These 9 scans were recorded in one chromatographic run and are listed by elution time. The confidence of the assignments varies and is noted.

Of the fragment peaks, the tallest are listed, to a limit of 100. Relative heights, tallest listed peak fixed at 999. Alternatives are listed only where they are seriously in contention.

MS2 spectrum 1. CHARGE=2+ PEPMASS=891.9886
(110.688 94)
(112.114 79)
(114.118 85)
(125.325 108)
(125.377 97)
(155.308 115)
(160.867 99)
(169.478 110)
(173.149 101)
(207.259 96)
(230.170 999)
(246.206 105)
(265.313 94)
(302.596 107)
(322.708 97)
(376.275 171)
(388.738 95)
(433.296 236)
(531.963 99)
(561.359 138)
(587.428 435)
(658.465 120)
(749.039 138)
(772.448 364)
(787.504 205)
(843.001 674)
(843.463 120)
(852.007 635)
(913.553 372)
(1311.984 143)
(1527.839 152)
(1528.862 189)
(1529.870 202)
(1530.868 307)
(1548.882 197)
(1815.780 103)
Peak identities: 376.275 y1; 433.296 y2; 561.359 y3; 772.448 y5; 587.428 b1; 658.465 b2; 787.504 b3; 913.553 b5-H3PO4; 843.001 prec-H3PO4^2; 230.170 whole tag
Candidates:
  [+229.1629]-K[+229.1629]AEGS[+79.9663]PNQGK[+229.1629] - 0.99

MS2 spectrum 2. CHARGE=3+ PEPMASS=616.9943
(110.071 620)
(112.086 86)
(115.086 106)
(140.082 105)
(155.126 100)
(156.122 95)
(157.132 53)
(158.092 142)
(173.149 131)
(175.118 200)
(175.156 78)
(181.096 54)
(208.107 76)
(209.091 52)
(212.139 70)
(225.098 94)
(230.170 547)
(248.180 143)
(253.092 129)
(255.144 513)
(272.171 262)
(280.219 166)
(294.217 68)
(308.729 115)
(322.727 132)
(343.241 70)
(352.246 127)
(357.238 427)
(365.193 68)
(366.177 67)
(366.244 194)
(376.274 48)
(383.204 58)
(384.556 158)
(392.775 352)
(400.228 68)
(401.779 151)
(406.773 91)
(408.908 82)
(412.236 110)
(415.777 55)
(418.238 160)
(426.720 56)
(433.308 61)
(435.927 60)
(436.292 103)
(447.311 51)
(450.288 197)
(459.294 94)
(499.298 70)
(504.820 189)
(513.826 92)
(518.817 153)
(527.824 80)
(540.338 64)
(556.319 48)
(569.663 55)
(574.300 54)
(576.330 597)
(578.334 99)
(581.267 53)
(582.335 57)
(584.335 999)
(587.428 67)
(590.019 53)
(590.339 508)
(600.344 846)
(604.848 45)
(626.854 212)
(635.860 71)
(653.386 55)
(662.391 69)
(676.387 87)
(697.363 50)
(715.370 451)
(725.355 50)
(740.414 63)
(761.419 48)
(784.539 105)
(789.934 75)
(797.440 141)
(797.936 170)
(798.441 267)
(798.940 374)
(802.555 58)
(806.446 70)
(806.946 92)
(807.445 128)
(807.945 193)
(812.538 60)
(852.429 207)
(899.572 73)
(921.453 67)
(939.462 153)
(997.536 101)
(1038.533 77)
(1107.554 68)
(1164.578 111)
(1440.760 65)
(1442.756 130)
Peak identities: 175.118 y1; 272.171 y2; 400.228 y3; 499.298 y4; 600.344 y5; 715.370 y6; 852.429 y7; 426.720 y7^2; 939.462 y8; 1038.533 y9; 587.428 b1; 294.217 b1^2; 322.727 b2^2; 997.536 b5; 158.092 y1-NH3; 255.144 y2-NH3; 383.204 y3-NH3; 582.335 y5-H2O; 697.363 y6-H2O; 921.453 y8-H2O; 1107.554 y10-H3PO4; 1164.578 y11-H3PO4; 357.238 b3-H3PO4^2; 812.538 b4-H3PO4; 406.773 b4-H3PO4^2; 899.572 b5-H3PO4; 450.288 b5-H3PO4^2; 518.817 b6-H3PO4^2; 576.330 b7-H3PO4^2; 626.854 b8-H3PO4^2; 676.387 b9-H3PO4^2; 740.414 b10-H3PO4^2; 584.335 prec-H3PO4^3; 225.098 internal SH; 253.092 internal HD; 110.071 imm H; 112.086 imm R-NH3; 230.170 whole tag
Candidates:
  [+229.1629]-K[+229.1629]GS[+79.9663]VSHDTVQPR - 0.98

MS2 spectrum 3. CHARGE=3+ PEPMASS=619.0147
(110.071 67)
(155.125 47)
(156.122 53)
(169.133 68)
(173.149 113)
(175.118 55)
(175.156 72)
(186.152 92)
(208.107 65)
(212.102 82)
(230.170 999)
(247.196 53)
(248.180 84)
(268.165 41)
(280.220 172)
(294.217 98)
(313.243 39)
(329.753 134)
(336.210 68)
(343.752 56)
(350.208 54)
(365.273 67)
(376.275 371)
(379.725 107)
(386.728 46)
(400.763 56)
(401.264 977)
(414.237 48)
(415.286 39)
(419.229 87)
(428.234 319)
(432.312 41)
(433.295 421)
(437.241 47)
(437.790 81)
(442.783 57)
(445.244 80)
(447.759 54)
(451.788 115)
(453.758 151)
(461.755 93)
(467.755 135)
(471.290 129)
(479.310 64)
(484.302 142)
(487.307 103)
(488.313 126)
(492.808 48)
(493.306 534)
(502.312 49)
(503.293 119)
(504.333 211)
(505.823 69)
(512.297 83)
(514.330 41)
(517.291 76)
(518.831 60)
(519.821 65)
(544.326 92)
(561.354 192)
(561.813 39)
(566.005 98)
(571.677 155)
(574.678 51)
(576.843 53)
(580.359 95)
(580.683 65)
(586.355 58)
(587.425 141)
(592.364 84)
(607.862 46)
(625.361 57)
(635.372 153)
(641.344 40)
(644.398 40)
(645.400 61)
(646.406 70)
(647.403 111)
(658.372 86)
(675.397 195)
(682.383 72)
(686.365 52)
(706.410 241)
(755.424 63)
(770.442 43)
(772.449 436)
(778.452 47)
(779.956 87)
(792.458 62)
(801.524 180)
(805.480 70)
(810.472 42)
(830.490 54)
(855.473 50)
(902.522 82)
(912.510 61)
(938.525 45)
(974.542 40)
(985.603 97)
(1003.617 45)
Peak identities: 376.275 y1; 433.295 y2; 561.354 y3; 675.397 y4; 772.449 y5; 386.728 y5^2; 587.425 b1; 294.217 b1^2; 343.752 b2^2; 801.524 b3; 401.264 b3^2; 451.788 b4^2; 415.286 y2-H2O; 544.326 y3-NH3; 658.372 y4-NH3; 755.424 y5-NH3; 442.783 b4-H2O^2; 985.603 b5-H3PO4; 493.306 b5-H3PO4^2; 586.355 prec-H3PO4^3; 230.170 whole tag
Candidates:
  [+229.1629]-K[+229.1629]VDTT[+79.9663]PNQGK[+229.1629] - 0.75
  [+229.1629]-K[+229.1629]VDT[+79.9663]TPNQGK[+229.1629] - 0.25
The doubt is over which residue is modified.

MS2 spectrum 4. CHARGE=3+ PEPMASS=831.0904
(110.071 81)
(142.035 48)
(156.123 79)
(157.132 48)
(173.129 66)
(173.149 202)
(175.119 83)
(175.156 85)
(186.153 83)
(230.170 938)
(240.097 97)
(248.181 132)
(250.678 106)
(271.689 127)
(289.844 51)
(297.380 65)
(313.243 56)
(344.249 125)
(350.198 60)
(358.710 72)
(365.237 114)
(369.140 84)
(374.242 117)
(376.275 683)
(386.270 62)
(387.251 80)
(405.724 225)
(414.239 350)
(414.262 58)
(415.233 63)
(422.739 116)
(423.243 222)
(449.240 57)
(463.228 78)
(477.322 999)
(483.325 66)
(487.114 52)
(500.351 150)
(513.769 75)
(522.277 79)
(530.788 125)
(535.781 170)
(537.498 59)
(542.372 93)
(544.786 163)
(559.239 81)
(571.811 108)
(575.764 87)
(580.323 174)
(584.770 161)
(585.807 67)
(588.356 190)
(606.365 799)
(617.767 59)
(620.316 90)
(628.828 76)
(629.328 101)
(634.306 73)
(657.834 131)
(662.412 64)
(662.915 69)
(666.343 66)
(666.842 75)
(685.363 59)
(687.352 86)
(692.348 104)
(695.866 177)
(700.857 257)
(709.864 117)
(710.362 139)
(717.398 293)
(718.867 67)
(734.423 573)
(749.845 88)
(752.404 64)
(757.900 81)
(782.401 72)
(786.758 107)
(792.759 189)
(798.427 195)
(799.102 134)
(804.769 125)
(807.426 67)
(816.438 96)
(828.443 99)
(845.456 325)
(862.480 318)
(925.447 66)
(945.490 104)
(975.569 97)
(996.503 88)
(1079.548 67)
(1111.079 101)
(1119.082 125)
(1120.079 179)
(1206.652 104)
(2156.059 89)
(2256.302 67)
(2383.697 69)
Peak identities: 376.275 y1; 477.322 y2; 606.365 y3; 734.423 y4; 862.480 y5; 975.569 y6; 1206.652 y9; 386.270 b1; 542.372 b2; 271.689 b2^2; 423.243 b5^2; 588.356 y3-H2O; 717.398 y4-NH3; 358.710 y4-H2O^2; 845.456 y5-NH3; 422.739 y5-H2O^2; 828.443 b5-NH3; 414.239 b5-H2O^2; 544.786 b8-H3PO4^2; 584.770 b8-H2O^2; 634.306 b9-H2O^2; 666.343 b11-H3PO4^2; 709.864 b12-H3PO4^2; 749.845 b12-H2O^2; 798.427 prec-H3PO4^3; 230.170 whole tag; 666.842 b11-H3PO4^2 iso1; 710.362 b12-H3PO4^2 iso1
Candidates:
  [+229.1629]-RRSTDSSS[+79.9663]VSGSLQQETK[+229.1629] - 0.35
  [+229.1629]-RRS[+79.9663]TDSSSVSGSLQQETK[+229.1629] - 0.35
  [+229.1629]-RRSTDSS[+79.9663]SVSGSLQQETK[+229.1629] - 0.15
  [+229.1629]-RRST[+79.9663]DSSSVSGSLQQETK[+229.1629] - 0.10
The doubt is over which residue is modified.

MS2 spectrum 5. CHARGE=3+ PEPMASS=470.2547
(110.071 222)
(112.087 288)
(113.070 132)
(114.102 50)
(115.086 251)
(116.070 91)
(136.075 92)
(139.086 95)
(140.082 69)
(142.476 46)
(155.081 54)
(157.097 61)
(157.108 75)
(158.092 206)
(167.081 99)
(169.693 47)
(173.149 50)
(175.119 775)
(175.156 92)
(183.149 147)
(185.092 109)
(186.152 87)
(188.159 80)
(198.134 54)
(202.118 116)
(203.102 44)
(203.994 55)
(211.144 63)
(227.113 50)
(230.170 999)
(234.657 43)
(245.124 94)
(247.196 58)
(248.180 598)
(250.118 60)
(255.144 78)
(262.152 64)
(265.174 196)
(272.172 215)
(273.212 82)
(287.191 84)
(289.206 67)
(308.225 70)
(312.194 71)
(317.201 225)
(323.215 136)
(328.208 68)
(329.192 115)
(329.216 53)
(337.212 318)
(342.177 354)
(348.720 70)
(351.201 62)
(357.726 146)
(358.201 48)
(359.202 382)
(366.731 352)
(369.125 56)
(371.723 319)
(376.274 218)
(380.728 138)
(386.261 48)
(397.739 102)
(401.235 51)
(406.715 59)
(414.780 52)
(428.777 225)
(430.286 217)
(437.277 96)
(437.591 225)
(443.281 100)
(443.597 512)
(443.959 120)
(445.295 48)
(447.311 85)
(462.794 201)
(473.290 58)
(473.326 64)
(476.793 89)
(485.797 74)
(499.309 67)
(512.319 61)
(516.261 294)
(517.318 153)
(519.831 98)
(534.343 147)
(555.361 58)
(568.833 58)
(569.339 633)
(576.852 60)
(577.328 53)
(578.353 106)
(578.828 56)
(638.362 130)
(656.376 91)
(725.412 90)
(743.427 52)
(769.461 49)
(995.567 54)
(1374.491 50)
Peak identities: 175.119 y1; 262.152 y2; 359.202 y3; 569.339 y5; 317.201 b1; 430.286 b2; 517.318 b3; 337.212 b4^2; 157.108 y1-H2O; 158.092 y1-NH3; 245.124 y2-NH3; 342.177 y3-NH3; 638.362 y6-H3PO4; 397.739 y7-H3PO4^2; 499.309 b3-H2O; 328.208 b4-H2O^2; 371.723 b5-H3PO4^2; 476.793 b7-H3PO4^2; 568.833 b9-H3PO4^2; 289.206 a1; 437.591 prec-H3PO4^3; 112.087 imm R-NH3; 230.170 whole tag
Candidates:
  [+229.1629]-SLSRS[+79.9663]PLPSR - 0.98

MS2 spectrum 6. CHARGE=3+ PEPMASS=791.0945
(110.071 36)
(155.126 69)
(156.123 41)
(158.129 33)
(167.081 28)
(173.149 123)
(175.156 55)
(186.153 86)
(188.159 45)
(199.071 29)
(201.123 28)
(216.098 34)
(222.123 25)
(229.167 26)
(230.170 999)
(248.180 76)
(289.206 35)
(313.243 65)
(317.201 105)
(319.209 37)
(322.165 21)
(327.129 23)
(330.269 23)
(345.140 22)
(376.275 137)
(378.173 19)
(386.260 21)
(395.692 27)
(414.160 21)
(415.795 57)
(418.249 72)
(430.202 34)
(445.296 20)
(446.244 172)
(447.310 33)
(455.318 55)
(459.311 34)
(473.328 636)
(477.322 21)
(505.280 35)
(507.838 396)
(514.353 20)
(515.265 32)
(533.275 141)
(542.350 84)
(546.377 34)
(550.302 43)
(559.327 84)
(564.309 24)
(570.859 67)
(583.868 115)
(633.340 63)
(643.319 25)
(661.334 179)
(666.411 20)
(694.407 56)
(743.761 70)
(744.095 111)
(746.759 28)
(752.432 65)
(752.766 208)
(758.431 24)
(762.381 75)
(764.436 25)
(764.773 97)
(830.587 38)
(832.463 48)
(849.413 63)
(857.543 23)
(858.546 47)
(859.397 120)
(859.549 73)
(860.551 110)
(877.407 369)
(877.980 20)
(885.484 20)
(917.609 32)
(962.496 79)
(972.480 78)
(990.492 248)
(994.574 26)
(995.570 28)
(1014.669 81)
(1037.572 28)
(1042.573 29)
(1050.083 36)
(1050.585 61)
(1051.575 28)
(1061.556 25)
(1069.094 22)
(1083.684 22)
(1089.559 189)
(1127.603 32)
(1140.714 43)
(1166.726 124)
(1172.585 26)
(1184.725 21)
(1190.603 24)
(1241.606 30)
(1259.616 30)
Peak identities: 376.275 y1; 473.328 y2; 830.587 y3; 415.795 y3^2; 917.609 y4; 459.311 y4^2; 1014.669 y5; 507.838 y5^2; 317.201 b1; 446.244 b2; 533.275 b3; 661.334 b4; 877.407 b6; 990.492 b7; 1089.559 b8; 1190.603 b9; 455.318 y2-H2O; 1083.684 y6-H3PO4; 542.350 y6-H3PO4^2; 515.265 b3-H2O; 643.319 b4-H2O; 859.397 b6-H2O; 972.480 b7-H2O; 289.206 a1; 418.249 a2; 505.280 a3; 633.340 a4; 849.413 a6; 962.496 a7; 758.431 prec-H3PO4^3; 201.123 internal SL; 216.098 internal SQ; 327.129 internal ESQ-H2O; 345.140 internal ESQ; 445.296 internal SK[+229.1629]; 230.170 whole tag
Candidates:
  [+229.1629]-SESQESLVTS[+79.9663]PSK[+229.1629]PK[+229.1629] - 0.99

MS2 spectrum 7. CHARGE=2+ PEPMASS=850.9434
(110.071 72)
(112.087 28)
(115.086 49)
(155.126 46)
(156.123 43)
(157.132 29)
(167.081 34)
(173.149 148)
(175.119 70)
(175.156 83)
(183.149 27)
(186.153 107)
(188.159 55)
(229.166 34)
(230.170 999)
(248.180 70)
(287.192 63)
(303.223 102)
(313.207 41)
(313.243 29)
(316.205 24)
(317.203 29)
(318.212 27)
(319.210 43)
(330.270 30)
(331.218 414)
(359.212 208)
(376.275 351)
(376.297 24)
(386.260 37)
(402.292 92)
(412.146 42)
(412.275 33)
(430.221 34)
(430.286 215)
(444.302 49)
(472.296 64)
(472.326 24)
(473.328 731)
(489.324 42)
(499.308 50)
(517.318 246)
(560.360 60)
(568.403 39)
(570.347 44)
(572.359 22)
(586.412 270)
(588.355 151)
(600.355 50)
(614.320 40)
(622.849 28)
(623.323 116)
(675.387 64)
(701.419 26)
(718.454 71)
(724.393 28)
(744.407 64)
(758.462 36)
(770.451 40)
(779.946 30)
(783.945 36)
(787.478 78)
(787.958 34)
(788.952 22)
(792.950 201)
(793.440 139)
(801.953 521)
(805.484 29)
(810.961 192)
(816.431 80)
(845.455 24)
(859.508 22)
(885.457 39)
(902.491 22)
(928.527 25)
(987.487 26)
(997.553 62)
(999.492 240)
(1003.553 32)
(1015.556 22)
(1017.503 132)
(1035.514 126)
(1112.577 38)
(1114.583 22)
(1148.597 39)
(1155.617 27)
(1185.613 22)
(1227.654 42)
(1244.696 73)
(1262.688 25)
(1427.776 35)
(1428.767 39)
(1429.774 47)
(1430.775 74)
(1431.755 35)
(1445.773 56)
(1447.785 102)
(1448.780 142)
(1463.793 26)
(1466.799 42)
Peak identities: 376.275 y1; 473.328 y2; 586.412 y3; 758.462 y5; 859.508 y6; 331.218 b1; 430.286 b2; 517.318 b3; 588.355 b4; 675.387 b5; 568.403 y3-H2O; 928.527 y7-H3PO4; 1015.556 y8-H3PO4; 412.275 b2-H2O; 499.308 b3-H2O; 570.347 b4-H2O; 744.407 b6-H3PO4; 845.455 b7-H3PO4; 1017.503 b9-H3PO4; 303.223 a1; 402.292 a2; 489.324 a3; 560.360 a4; 801.953 prec-H3PO4^2; 230.170 whole tag
Candidates:
  [+229.1629]-TVSASS[+79.9663]TGDLPK[+229.1629] - 0.95

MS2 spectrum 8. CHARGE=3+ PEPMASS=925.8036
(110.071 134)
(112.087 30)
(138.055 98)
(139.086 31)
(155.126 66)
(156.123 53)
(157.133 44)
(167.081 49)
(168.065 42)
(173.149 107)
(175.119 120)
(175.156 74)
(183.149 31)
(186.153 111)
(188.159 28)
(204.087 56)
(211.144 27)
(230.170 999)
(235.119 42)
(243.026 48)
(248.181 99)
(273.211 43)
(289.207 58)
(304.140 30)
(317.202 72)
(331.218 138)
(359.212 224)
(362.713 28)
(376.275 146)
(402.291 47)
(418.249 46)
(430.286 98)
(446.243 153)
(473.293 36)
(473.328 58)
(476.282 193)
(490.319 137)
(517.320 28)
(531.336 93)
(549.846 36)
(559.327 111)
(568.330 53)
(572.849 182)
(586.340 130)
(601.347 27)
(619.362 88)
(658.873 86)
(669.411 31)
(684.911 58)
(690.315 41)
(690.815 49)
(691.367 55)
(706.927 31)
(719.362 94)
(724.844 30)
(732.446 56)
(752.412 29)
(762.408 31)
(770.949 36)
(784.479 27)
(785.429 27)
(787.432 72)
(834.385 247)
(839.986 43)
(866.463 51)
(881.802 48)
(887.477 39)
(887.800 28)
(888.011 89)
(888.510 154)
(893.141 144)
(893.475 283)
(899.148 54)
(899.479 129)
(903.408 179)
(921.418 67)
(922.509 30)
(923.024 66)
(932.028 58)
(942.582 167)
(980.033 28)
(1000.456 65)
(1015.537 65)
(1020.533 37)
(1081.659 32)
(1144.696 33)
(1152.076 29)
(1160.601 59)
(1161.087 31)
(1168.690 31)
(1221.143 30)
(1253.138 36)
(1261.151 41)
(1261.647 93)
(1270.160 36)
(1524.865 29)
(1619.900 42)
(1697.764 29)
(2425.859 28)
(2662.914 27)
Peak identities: 376.275 y1; 490.319 y2; 619.362 y3; 732.446 y4; 942.582 y6; 549.846 y7^2; 706.927 y10^2; 770.949 y11^2; 888.011 y13^2; 359.212 b1; 446.243 b2; 559.327 b3; 719.362 b4; 834.385 b5; 473.293 y2-NH3; 601.347 y3-H2O; 1081.659 y7-NH3; 1168.690 y8-NH3; 980.033 y15-H3PO4^2; 903.408 b6-H3PO4; 1000.456 b7-H3PO4; 690.315 b10-H3PO4^2; 331.218 a1; 418.249 a2; 531.336 a3; 691.367 a4; 893.141 prec-H3PO4^3; 110.071 imm H; 112.087 imm R-NH3; 230.170 whole tag; 690.815 b10-H3PO4^2 iso1; 888.510 y13^2 iso1; 893.475 prec-H3PO4^3 iso1
Candidates:
  [+229.1629]-ESLC[+57.0215]DS[+79.9663]PHQNLSRPLLENK[+229.1629] - 0.99

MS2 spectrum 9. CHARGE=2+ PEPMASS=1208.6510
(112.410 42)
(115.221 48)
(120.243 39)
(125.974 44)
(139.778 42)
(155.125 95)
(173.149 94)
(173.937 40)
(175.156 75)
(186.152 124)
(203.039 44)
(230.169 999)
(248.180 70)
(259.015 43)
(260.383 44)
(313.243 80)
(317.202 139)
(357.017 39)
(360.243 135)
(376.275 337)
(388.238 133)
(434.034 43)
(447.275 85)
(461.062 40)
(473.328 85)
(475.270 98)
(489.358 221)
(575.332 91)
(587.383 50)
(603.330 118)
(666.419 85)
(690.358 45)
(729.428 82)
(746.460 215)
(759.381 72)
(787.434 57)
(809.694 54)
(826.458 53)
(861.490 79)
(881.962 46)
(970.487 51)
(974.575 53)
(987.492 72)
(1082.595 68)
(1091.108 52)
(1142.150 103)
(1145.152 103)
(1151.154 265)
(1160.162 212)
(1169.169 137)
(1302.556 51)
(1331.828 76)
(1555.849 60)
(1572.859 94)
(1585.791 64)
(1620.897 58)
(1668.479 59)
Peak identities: 376.275 y1; 489.358 y2; 746.460 y4; 861.490 y5; 974.575 y6; 1331.828 y7; 666.419 y7^2; 317.202 b1; 388.238 b2; 475.270 b3; 603.330 b4; 690.358 b5; 729.428 y4-NH3; 759.381 b6-H3PO4; 987.492 b8-H3PO4; 1572.859 b11-H3PO4; 360.243 a2; 447.275 a3; 575.332 a4; 230.169 whole tag
Candidates:
  [+229.1629]-SASQSS[+79.9663]LDK[+229.1629]LDQELK[+229.1629] - 0.90
  [+229.1629]-SASQS[+79.9663]SLDK[+229.1629]LDQELK[+229.1629] - 0.05
The doubt is over which residue is modified.

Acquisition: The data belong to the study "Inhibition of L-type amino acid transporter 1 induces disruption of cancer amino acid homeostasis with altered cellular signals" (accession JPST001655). The biological material was derived from Homo sapiens. Recorded for this sample: material: biliary tract cancer cells; strain: KKU-100; time: 15 min; extract: Fe(III)-IMAC phosphopeptide enrichment. Peptides were generated by digestion with trypsin. The experiment used Q Exactive as its mass spectrometer.